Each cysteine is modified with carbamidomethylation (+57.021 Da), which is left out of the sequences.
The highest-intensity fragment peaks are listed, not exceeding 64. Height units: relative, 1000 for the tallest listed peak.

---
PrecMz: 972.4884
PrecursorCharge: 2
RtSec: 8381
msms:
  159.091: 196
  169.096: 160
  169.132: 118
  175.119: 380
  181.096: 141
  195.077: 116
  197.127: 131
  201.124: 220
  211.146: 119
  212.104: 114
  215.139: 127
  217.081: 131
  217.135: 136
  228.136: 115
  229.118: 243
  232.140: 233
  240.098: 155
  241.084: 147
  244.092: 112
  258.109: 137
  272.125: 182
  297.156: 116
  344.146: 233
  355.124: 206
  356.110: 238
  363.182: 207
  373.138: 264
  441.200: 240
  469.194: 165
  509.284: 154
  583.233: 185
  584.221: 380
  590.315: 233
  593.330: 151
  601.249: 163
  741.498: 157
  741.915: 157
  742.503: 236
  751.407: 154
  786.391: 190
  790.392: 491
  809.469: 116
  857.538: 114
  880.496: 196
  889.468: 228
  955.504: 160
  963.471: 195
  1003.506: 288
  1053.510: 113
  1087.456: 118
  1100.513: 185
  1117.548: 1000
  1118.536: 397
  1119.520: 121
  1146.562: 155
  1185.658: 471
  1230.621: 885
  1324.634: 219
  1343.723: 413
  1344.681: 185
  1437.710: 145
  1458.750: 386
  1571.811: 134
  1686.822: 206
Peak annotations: 175.119 y1; 201.124 internal-DL-28; 228.136 internal-LN; 229.118 internal-DL; 232.140 y2; 240.098 b2-18; 241.084 b2-17; 244.092 internal-EN; 258.109 b2; 344.146 internal-DLD; 355.124 b3-18; 356.110 b3-17; 363.182 y3; 373.138 b3; 469.194 b4-17; 583.233 b5-18; 584.221 b5-17; 590.315 y5; 601.249 b5; 790.392 y7; 889.468 y8; 963.471 precursor-18^2; 1003.506 y9; 1100.513 y10-17; 1117.548 y10; 1230.621 y11; 1343.723 y12; 1458.750 y13; 1571.811 y14; 1686.822 y15
Peptide: QEDLDLLNNVAENIMGR (confidence 90%)
Modifications: none | Monoisotopic mass: 1942.9418 Da | Mass error: +10.5 ppm | Explained intensity: 60% | Cleavages seen: 13 of 16 | From protein: NADH-quinone oxidoreductase subunit F (nuoF, Q1LPV8) | Residues: 376-392 | Species: Cupriavidus metallidurans | Neutral mass: 1942.962 Da

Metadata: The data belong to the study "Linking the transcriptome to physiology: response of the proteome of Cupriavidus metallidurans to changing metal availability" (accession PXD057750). The sample originates from Cupriavidus metallidurans CH34. The protease here was trypsin. Setup: Orbitrap Exploris 480, HCD.